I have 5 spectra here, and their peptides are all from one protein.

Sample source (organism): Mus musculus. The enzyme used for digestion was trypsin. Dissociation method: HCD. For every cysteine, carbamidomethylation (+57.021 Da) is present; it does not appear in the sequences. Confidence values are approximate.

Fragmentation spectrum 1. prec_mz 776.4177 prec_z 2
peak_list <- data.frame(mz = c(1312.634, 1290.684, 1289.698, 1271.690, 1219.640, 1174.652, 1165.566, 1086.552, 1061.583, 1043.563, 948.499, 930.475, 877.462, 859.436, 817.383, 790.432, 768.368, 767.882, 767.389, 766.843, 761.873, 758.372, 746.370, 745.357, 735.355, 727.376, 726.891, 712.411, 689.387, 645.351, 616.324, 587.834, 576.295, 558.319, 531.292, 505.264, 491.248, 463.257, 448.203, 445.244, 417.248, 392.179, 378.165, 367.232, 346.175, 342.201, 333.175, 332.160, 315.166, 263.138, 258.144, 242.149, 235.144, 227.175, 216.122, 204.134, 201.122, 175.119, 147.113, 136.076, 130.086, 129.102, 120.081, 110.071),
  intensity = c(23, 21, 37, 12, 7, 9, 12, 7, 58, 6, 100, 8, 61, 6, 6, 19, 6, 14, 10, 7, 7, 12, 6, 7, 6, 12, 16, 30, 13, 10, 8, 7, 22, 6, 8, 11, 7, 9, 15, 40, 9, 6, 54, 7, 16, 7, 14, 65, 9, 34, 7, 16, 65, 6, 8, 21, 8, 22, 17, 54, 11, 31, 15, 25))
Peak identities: 147.11 is y1; 204.13 is y2; 333.18 is y3; 448.20 is y4; 576.30 is y5; 689.39 is y6; 790.43 is y7; 877.46 is y8; 948.50 is y9; 1061.58 is y10; 531.29 is y10^2+; 1174.65 is y11; 587.83 is y11^2+; 1289.70 is y12; 645.35 is y12^2+; 726.89 is y13^2+; 263.14 is b2; 378.17 is b3; 491.25 is b4; 1219.64 is b11; 129.10 is y1-H2O; 130.09 is y1-NH3; 315.17 is y3-H2O; 859.44 is y8-H2O; 930.48 is y9-H2O; 1043.56 is y10-H2O; 1271.69 is y12-H2O; 235.14 is a2; 463.26 is a4; 227.18 is IL internal; 342.20 is S[+27.9949]IL internal; 392.18 is YS[+27.9949]I internal; 505.26 is YS[+27.9949]IL internal; 136.08 is immonium Y
ID: VYS[+27.9949]ILASTLKDEGK
Estimated confidence: 90%

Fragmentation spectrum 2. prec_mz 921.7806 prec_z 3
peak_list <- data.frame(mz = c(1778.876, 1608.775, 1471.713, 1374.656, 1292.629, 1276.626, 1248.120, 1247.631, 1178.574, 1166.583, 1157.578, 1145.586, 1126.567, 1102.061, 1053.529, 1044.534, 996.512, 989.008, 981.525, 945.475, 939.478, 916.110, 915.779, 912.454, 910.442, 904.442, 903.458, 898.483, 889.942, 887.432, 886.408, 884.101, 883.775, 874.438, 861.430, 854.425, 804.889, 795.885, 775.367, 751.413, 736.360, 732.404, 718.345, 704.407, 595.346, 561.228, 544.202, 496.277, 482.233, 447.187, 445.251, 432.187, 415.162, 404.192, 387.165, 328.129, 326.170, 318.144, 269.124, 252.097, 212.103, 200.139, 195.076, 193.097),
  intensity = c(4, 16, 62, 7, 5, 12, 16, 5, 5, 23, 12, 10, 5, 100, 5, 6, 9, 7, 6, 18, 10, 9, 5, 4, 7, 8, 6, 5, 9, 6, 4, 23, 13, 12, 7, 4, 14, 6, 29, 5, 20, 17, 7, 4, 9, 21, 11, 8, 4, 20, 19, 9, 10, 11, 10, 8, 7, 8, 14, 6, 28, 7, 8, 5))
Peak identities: 445.25 is y4; 718.35 is y7; 775.37 is y8; 874.44 is y9; 945.48 is y10; 1044.53 is y11; 1145.59 is y12; 1374.66 is y15; 1471.71 is y16; 736.36 is y16^2+; 1608.78 is y17; 804.89 is y17^2+; 854.43 is y18^2+; 1778.88 is y19; 889.94 is y19^2+; 939.48 is y20^2+; 989.01 is y21^2+; 1053.53 is y22^2+; 1102.06 is y23^2+; 1166.58 is y24^2+; 1248.12 is y25^2+; 1276.63 is y26^2+; 212.10 is b2; 269.12 is b3; 432.19 is b4; 561.23 is b5; 1292.63 is b12; 795.89 is y17-H2O^2+; 1157.58 is y24-H2O^2+; 195.08 is b2-NH3; 252.10 is b3-NH3; 415.16 is b4-NH3; 544.20 is b5-NH3; 404.19 is a4; 915.78 is precursor-H2O^3+; 916.11 is precursor-NH3^3+; 318.14 is PGY internal; 326.17 is PEV internal; 447.19 is PGYE internal; 496.28 is PEVVA internal; 595.35 is PEVVAV internal
ID: NPGYEPEVVAVHPGGDTVAVGGTDGNVR
Estimated confidence: 99%

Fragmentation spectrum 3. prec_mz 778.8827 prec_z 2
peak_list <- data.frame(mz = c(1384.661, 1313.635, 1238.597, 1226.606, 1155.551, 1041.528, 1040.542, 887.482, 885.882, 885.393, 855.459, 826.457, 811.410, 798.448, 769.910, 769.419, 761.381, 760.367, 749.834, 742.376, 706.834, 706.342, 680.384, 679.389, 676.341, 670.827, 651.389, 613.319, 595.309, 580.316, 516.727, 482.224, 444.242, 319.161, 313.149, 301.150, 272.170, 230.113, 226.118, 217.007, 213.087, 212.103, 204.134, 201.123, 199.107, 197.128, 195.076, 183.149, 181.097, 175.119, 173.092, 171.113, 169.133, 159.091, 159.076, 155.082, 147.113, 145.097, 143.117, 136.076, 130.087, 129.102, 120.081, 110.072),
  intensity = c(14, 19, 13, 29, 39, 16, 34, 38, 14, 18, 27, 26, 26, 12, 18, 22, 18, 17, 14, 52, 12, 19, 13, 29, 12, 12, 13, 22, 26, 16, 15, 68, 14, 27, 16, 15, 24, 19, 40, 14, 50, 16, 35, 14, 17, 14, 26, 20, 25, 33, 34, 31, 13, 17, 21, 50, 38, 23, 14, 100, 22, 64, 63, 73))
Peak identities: 147.11 is y1; 204.13 is y2; 319.16 is y3; 482.22 is y4; 595.31 is y5; 742.38 is y6; 855.46 is y7; 1040.54 is y9; 1226.61 is y11; 1313.64 is y12; 1384.66 is y13; 173.09 is b2; 1238.60 is b12; 129.10 is y1-H2O; 130.09 is y1-NH3; 301.15 is y3-H2O; 155.08 is b2-H2O; 226.12 is b3-H2O; 313.15 is b4-H2O; 145.10 is a2; 159.08 is AS internal; 212.10 is ASA-H2O internal; 230.11 is ASA internal; 120.08 is immonium F; 136.08 is immonium Y
ID: ATASADGQIFIYDGK
Estimated confidence: 99%

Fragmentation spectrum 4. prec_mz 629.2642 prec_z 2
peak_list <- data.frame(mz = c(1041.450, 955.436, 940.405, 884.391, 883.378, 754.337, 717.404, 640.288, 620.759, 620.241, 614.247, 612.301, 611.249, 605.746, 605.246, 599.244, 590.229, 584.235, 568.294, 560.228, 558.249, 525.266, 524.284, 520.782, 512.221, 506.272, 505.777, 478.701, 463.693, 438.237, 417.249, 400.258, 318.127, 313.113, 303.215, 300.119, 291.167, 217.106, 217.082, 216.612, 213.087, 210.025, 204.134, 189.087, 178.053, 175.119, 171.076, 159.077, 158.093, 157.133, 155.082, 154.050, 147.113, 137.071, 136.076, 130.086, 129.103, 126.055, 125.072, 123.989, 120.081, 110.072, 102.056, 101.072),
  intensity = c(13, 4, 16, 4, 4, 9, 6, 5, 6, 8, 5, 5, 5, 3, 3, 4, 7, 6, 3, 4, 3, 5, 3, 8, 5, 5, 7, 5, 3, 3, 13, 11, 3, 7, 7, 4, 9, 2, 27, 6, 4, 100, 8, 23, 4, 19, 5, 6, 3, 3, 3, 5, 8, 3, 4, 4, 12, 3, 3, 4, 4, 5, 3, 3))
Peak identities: 147.11 is y1; 204.13 is y2; 291.17 is y3; 438.24 is y4; 525.27 is y5; 640.29 is y6; 754.34 is y7; 883.38 is y8; 940.41 is y9; 1041.45 is y10; 217.08 is b2; 318.13 is b3; 129.10 is y1-H2O; 130.09 is y1-NH3; 512.22 is y10-H2O^2+; 300.12 is b3-H2O; 189.09 is a2; 102.06 is immonium E; 120.08 is immonium F
ID: SETGENDSFSGK
Estimated confidence: 99%

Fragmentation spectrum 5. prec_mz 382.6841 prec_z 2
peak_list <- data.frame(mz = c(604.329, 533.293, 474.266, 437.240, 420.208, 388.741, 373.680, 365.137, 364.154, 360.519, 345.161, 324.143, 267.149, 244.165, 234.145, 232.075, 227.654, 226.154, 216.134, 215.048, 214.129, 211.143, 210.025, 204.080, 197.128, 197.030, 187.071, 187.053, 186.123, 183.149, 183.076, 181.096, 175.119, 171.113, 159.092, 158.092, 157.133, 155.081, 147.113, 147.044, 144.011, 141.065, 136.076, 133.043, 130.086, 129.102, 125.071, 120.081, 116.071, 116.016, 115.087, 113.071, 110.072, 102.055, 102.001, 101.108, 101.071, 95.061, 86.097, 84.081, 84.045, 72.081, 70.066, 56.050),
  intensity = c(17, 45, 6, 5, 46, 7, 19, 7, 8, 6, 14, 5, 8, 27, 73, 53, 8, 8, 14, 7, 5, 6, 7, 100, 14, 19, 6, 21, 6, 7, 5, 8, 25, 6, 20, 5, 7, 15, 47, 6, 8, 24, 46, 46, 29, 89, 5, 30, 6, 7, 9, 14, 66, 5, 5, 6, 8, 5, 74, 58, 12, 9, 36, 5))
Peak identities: 147.11 is y1; 234.15 is y2; 420.21 is y4; 533.29 is y5; 267.15 is y5^2+; 604.33 is y6; 232.08 is b2; 345.16 is b3; 129.10 is y1-H2O; 130.09 is y1-NH3; 216.13 is y2-H2O; 133.04 is a1; 204.08 is a2; 373.68 is precursor-H2O^2+; 171.11 is LG internal; 187.07 is GE internal; 84.05 is immonium E-H2O; 84.08 is immonium K-NH3; 86.10 is immonium L/I; 101.11 is immonium K; 102.06 is immonium E
ID: CALGESK
Estimated confidence: 95%

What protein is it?
WD repeat-containing protein 1 (Wdr1, O88342).

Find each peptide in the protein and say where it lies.
ATASADGQIFIYDGK (205-219), CALGESK (225-231), SETGENDSFSGK (351-362), NPGYEPEVVAVHPGGDTVAVGGTDGNVR (443-470), VYSILASTLKDEGK (471-484).

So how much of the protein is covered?
The protein has 606 residues and they cover 76 of them (13%).